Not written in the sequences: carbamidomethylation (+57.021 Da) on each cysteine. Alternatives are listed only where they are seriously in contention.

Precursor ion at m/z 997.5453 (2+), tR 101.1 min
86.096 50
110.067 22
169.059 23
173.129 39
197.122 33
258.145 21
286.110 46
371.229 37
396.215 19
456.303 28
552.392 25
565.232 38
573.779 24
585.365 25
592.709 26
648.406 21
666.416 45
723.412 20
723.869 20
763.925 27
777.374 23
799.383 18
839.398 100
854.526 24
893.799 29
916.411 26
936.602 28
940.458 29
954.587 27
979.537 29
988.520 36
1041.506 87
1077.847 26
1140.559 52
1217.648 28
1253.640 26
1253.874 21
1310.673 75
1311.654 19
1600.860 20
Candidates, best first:
1. SIGILTVGIVTTPFSFEGR [90%]
Modifications: none
Monoisotopic mass: 1993.0884 Da
Precursor mass error: -6.2 ppm
Explained intensity: 47%
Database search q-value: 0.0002
Protein: Cell division protein FtsZ-2-2-like protein (L484_015396, W9RNX7)
Location: 237-255
Residues the ladder does not order: S1-G3, L5-T6, P13-R19
What each peak is: 839.398 (y7) | 940.458 (y8) | 1041.506 (y9) | 1140.559 (y10) | 1253.640 (y11) | 1310.673 (y12) | 258.145 (b3) | 371.229 (b4) | 585.365 (b6) | 854.526 (b9) | 666.416 (b7-18) | 173.129 (a2) | 86.096 (imm L/I)

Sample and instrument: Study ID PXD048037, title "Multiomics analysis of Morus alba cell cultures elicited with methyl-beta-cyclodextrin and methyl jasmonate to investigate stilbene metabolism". The sample was taken from Morus alba. Lyophilized cells washed, phenol protein extraction, methanol/ammonium acetate precipitation, trypsin digestion, C18 cleanup; Agilent 1290 UHPLC with AdvanceBio Peptide mapping column, 3-40% ACN gradient, 6550 iFunnel Q-TOF, Auto MS/MS top 20, label-free. Sample details: material: suspension culture cells; extract: total protein, phenol extraction, tryptic digest. Digested with trypsin. Instrument: 6550 iFunnel Q-TOF LC/MS (fragmentation by CID).